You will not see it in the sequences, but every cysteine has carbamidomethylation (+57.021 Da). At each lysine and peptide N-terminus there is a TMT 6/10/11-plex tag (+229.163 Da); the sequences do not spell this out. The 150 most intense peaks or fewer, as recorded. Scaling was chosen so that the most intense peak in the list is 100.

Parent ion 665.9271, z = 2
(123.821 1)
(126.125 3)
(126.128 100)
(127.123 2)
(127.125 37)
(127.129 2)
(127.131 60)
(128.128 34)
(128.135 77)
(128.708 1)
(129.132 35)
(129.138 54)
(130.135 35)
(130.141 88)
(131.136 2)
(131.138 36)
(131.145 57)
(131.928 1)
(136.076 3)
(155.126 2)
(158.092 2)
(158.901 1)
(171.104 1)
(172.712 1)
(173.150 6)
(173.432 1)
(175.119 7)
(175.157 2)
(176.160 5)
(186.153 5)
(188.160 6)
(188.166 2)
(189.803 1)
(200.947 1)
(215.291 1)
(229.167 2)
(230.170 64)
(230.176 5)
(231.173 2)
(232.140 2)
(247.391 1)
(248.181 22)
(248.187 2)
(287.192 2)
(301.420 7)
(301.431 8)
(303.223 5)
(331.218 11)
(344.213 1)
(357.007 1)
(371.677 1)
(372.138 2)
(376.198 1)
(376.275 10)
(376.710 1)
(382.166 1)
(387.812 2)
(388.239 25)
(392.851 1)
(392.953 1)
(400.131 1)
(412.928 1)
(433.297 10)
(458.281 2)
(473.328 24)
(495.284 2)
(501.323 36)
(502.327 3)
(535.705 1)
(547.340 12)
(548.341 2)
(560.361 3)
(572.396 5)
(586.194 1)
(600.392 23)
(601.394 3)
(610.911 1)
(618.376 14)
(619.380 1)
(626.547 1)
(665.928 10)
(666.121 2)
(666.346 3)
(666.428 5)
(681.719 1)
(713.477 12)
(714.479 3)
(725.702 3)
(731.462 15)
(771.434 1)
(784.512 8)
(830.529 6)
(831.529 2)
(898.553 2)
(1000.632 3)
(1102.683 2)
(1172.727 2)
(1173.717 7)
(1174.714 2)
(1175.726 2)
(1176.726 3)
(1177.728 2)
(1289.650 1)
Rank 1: TGIVLANGK
ID confidence: very strong, 99%
Modified residues: only the fixed ones
Matched intensity: 85%
Bonds covered: 8 of 8
Organism: Mus musculus
Observed mass: 1329.840 Da
Residues whose order the peaks leave open: none
What each peak is: 126.125 is reporter ion, 126.128 is reporter ion, 127.123 is reporter ion, 127.125 is reporter ion, 127.129 is reporter ion, 127.131 is reporter ion, 128.128 is reporter ion, 128.135 is reporter ion, 129.132 is reporter ion, 129.138 is reporter ion, 130.135 is reporter ion, 130.141 is reporter ion, 131.136 is reporter ion, 131.138 is reporter ion, 131.145 is reporter ion, 230.170 is tag ion, 231.173 is tag ion 13C, 303.223 is a1, 331.218 is b1, 376.275 is y1, 388.239 is b2, 433.297 is y2, 473.328 is a3, 501.323 is b3, 502.327 is b3 13C, 547.340 is y3, 548.341 is y3 13C, 572.396 is a4, 600.392 is b4, 601.394 is b4 13C, 618.376 is y4, 619.380 is y4 13C, 665.928 is prec²⁺, 666.428 is prec²⁺ 13C, 713.477 is b5, 714.479 is b5 13C, 731.462 is y5, 784.512 is b6, 830.529 is y6, 831.529 is y6 13C, 898.553 is b7, 1000.632 is y8

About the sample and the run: Taxon: Mus musculus. Conditions of this sample: run type: fraction series; material: hippocampus; time: 12 months of age; extract: RIPA-insoluble fraction (8 M urea, 2% SDS); tmt mix: wild type and N40K transgenic; fraction: 25. Digestion of the proteins employed trypsin. Fragment spectra were generated by HCD and measured on Q Exactive HF.